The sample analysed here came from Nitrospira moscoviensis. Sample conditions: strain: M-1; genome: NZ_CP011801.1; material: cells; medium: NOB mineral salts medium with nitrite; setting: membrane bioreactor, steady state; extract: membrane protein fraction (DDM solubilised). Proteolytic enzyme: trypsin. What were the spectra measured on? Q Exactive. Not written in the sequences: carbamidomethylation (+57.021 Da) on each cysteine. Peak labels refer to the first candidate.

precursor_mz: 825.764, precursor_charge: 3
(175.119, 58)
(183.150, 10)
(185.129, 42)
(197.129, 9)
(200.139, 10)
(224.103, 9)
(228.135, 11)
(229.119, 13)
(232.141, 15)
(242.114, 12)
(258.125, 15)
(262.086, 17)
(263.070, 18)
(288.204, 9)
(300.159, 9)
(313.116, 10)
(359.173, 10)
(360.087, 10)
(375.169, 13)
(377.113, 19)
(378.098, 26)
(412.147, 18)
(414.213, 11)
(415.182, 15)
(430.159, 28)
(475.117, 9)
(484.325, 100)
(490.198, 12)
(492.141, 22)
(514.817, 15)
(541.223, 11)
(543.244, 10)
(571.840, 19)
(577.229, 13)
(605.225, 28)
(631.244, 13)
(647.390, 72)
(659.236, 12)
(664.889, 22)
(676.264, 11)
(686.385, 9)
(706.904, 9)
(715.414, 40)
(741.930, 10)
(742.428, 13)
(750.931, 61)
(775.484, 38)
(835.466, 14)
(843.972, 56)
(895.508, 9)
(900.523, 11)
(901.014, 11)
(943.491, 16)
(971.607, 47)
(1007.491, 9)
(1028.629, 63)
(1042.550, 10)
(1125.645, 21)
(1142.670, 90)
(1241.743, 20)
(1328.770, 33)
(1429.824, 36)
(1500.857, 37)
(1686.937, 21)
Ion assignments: 175.119 is y1 | 288.204 is y2 | 484.325 is y4 | 647.390 is y5 | 775.484 is y6 | 971.607 is y8 | 1028.629 is y9 | 514.817 is y9++ | 1142.670 is y10 | 571.840 is y10++ | 1241.743 is y11 | 1328.770 is y12 | 664.889 is y12++ | 1429.824 is y13 | 715.414 is y13++ | 1500.857 is y14 | 750.931 is y14++ | 1686.937 is y15 | 843.972 is y15++ | 185.129 is b2 | 300.159 is b3 | 415.182 is b4 | 676.264 is b6 | 1125.645 is y10-NH3 | 706.904 is y13-NH3++ | 741.930 is y14-H2O++ | 835.466 is y15-NH3++ | 659.236 is b6-NH3 | 197.129 is internal PV | 200.139 is internal NL-CO | 228.135 is internal NL | 229.119 is internal ID | 258.125 is internal WA | 262.086 is internal M[Oxidation]N | 263.070 is internal DM[Oxidation] | 359.173 is internal WAT | 375.169 is internal M[Oxidation]NL | 377.113 is internal DM[Oxidation]N | 378.098 is internal DDM[Oxidation] | 414.213 is internal NLW | 490.198 is internal DM[Oxidation]NL | 492.141 is internal DDM[Oxidation]N | 742.428 is y14-H2O++ M+1
Candidates:
1. AIDDM[Oxidation]NLWATSVNGPVKYPVIR (0.99)
Elemental formula: C111H175N29O33S; Monoisotopic mass: 2474.2628 Da; Bonds covered: 17 of 21; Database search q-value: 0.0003; Protein match: Plastocyanin-like domain-containing protein (NITMOv2_3660, A0A0K2GHG0); Residues: 456-477; Protein's organism: Nitrospira moscoviensis; Neutral mass: 2474.270 Da; Residues whose order the peaks leave open: A1-I2, M5-N6, P15-V16, P19-V20